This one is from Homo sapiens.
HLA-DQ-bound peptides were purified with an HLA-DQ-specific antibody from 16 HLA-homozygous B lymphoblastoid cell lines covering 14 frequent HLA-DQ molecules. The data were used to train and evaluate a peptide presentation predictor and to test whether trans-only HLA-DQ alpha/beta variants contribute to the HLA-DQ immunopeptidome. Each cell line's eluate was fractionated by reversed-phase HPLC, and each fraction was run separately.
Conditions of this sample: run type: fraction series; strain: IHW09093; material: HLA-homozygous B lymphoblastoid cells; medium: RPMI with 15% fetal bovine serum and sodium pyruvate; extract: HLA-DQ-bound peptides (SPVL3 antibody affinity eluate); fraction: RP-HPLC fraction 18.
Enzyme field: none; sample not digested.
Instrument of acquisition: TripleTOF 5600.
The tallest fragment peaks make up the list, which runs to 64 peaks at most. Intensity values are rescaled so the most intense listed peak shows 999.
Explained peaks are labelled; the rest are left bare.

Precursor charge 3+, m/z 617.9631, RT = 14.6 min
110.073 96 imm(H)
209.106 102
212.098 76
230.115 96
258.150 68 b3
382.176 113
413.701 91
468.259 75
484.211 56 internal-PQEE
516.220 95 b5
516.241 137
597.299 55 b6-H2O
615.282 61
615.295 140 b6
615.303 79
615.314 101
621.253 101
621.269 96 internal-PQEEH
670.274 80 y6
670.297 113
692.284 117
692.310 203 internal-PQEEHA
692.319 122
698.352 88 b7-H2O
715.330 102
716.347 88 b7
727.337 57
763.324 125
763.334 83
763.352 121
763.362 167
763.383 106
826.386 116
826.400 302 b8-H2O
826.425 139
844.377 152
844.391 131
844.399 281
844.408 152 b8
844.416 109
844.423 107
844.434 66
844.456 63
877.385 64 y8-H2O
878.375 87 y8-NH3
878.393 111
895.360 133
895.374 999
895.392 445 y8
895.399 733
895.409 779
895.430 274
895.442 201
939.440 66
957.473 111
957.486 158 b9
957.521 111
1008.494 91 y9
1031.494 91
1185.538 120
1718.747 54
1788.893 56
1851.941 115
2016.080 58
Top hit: TGVEEVTQIPQEEHAAN
Probability correct: 0.90
Modifications: none
Elemental formula: C77H122N22O31
Theoretical neutral mass: 1850.8646 Da
Mass error: +1.5 ppm
Share of listed intensity explained: 24%
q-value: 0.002
Source protein: Disintegrin and metalloproteinase domain-containing protein 10 (ADAM10, O14672)
Species: Homo sapiens